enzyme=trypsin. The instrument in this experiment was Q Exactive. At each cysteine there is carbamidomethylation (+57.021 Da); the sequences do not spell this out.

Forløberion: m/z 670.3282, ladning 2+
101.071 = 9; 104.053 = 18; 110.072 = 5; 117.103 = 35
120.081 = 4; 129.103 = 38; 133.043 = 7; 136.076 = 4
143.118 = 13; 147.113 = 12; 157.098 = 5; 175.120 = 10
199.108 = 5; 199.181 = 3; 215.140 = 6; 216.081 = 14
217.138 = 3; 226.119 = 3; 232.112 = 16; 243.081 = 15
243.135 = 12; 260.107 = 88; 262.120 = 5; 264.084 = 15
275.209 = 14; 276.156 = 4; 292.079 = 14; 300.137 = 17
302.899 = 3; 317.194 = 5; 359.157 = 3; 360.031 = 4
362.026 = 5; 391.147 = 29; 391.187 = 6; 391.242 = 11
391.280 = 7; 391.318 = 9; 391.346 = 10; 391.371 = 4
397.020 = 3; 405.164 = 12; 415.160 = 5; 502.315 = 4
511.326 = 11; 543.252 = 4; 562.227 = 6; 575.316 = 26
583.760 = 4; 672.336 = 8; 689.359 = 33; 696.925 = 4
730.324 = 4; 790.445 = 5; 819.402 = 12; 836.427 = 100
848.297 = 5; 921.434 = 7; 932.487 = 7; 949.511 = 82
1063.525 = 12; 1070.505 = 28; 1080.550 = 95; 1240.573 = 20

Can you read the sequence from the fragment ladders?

The precursor has m/z 670.3282 and charge 2+, which gives a neutral mass of 1338.642 Da.

We read the y series from the C-terminus, starting from water plus a proton (19.018):
y1 147.113: +128.095 = K
y2 275.209: +128.096 = K
y? 575.316: +300.107 = possibly H + Y, or N + W (order not shown)
y? 689.359: +114.043 = N
y? 836.427: +147.068 = F
y? 949.511: +113.084 = L/I
y? 1080.550: +131.039 = M
y? 1240.573: +160.023 = C(+57.02)
Interval from the last y ion to the full peptide (MH+): 99.08 = V

b series (read from the N-terminus; start 1.007, a proton):
b2 260.107: +259.100 = possibly C(+57.02) + V, or M + Q (order not shown)
b3 391.147: +131.040 = M

From these steps alone: VCMLFN[300.107 Da]KK. L = Leu or Ile.

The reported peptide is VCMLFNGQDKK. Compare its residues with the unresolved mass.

The gap of 300.107 is GQD, calculated 300.107.
Total: 1338.642 Da calculated, 1338.642 Da from the precursor.

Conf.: 0.99
Peaks accounted for:
ion	m/z
imm Q	101.071
imm M	104.053
imm F	120.081
y1-H2O	129.103
imm C(cam)	133.043
y1	147.113
a2	232.112
b2	260.107
int. FN	262.120
int. CM-CO	264.084
y2	275.209
int. CM	292.079
b3	391.147
int. CML	405.164
int. NGQD	415.160
y5	575.316
y6-NH3	672.336
y6	689.359
y7-NH3	819.402
y7	836.427
y8-NH3	932.487
y8	949.511
y9-NH3	1063.525
y9	1080.550
y10	1240.573